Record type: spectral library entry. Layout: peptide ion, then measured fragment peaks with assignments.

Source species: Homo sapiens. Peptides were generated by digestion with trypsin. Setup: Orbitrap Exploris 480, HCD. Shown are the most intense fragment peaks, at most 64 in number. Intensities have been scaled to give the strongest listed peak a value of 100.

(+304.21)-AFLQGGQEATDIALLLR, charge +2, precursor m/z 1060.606
110.071; 12.3
117.902; 12.4
120.080; 66.1 F immonium
136.075; 31.9
138.055; 70.5
158.092; 8.6 y1-NH3
159.091; 11.9
168.065; 16.6
169.133; 8.5
175.118; 59.3 y1
183.149; 9.2
186.076; 9.4
197.128; 8.8
204.086; 26.2
226.118; 9.4
230.170; 43.1
232.176; 11.3
233.180; 14.9
274.092; 9.2
288.203; 9.8 y2
305.214; 46.1 tag ion
323.224; 26.5
348.256; 28.3 a1
376.251; 81.1 b1
388.287; 13.0
401.286; 8.3 y3
404.282; 10.7
418.298; 15.6
451.319; 37.9
495.323; 14.2 a2
523.319; 62.6 b2
548.370; 11.6
568.306; 11.5
585.406; 8.5 y5
608.407; 10.2 a3
636.403; 45.1 b3
698.491; 100.0 y6
764.461; 36.4 b4
821.481; 11.3 b5
878.507; 9.5 b6
985.603; 24.4 y9
1006.561; 11.6 b7
1052.097; 9.1 precursor-NH3^2+
1052.592; 23.0
1114.646; 9.0 y10
1135.611; 9.0 b8
1299.733; 9.1 y12
1300.727; 13.3 y12 iso1
1356.747; 42.0 y13
1357.749; 53.9 y13 iso1
1422.714; 11.1 b11
1423.719; 16.2 b11 iso1
1467.786; 14.1 y14-NH3
1468.776; 15.4
1484.806; 19.8 y14
1485.808; 30.5 y14 iso1
1597.888; 12.9 y15
1598.891; 27.8
1744.956; 9.8 y16
1745.959; 28.0
1960.064; 26.5
1961.071; 36.8
1964.073; 22.8
1965.079; 31.7
Reliability: high, 99%

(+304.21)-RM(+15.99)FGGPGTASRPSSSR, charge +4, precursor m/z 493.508
110.071; 11.8
112.087; 9.0 R-NH3 immonium
115.086; 6.5
120.081; 10.7 F immonium
158.092; 4.9 y1-NH3
169.097; 4.5
175.119; 29.8 y1
217.163; 5.3
225.087; 5.9
230.170; 11.1
231.161; 4.2 b1^2+
233.180; 5.8
267.137; 4.9 y5^2+
305.214; 13.7 tag ion
319.208; 19.5
322.222; 4.0
323.224; 92.0
348.256; 5.0
368.190; 3.8 y11^3+
376.251; 10.2
388.287; 5.7
424.221; 6.3 y8^2+
451.319; 9.4
457.551; 4.5
458.923; 5.6
476.281; 6.9
477.257; 4.5
477.508; 100.0 precursor-CH4SO^4+
477.759; 66.6 precursor-CH4SO^4+ iso1
503.256; 7.0 y10^2+
527.325; 3.9
530.795; 6.1
533.267; 27.0 y5
550.774; 4.5
551.783; 7.8 y11^2+
553.309; 3.7
566.314; 3.8
578.293; 3.9
578.352; 5.2
578.631; 4.8
578.856; 58.8
578.961; 6.9
580.292; 5.7 y12^2+
582.631; 7.6
582.964; 12.7
584.303; 21.4
584.970; 32.1
605.969; 4.3
608.803; 14.1 y13^2+
659.361; 5.4
660.371; 7.0
662.373; 6.4
663.359; 3.8
682.337; 7.8 y14^2+
723.857; 9.3
759.372; 5.6 y7-NH3
763.462; 4.5
781.462; 15.2
830.413; 4.4 y8-NH3
852.503; 4.8
927.545; 3.8
995.569; 17.1
996.570; 42.4
1001.589; 18.6
Reliability: high, 99%